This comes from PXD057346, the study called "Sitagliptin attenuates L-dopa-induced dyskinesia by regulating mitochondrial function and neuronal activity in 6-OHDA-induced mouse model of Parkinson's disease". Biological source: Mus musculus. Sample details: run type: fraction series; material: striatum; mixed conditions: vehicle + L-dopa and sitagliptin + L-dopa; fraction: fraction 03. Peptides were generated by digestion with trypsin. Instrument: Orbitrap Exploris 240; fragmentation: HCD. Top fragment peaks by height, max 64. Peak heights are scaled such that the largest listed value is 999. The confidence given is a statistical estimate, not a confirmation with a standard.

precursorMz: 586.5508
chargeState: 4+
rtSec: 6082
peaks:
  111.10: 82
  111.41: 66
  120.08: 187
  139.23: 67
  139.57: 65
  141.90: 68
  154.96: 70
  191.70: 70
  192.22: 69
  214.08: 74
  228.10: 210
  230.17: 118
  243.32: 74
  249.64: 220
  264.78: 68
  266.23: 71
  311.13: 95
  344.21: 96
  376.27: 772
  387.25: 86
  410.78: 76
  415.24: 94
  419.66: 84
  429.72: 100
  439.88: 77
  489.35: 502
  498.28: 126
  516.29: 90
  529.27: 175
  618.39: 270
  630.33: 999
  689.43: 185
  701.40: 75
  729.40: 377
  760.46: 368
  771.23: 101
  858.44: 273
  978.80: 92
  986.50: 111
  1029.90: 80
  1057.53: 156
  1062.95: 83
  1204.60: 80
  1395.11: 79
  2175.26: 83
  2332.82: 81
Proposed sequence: (tmt)-NATNVEQAFM(ox)TMAAEIK(tmt) - 50% or (tmt)-NATNVEQAFMTM(ox)AAEIK(tmt) - 45%
Too few site-determining ions to place the modification firmly.
Protein: Ras-related protein Rab-1B (Rab1b, Q9D1G1) | Position in protein: 154-170 | Species: Mus musculus
Peak annotations for the first candidate: 120.08 (imm. F), 230.17 (whole tag), 344.21 (b1), 376.27 (y1), 387.25 (a2), 415.24 (b2), 489.35 (y2), 498.28 (b3-H2O), 516.29 (b3), 618.39 (y3), 630.33 (b4), 689.43 (y4), 701.40 (a5), 729.40 (b5), 760.46 (y5), 858.44 (b6), 986.50 (b7), 1057.53 (b8), 1204.60 (b9)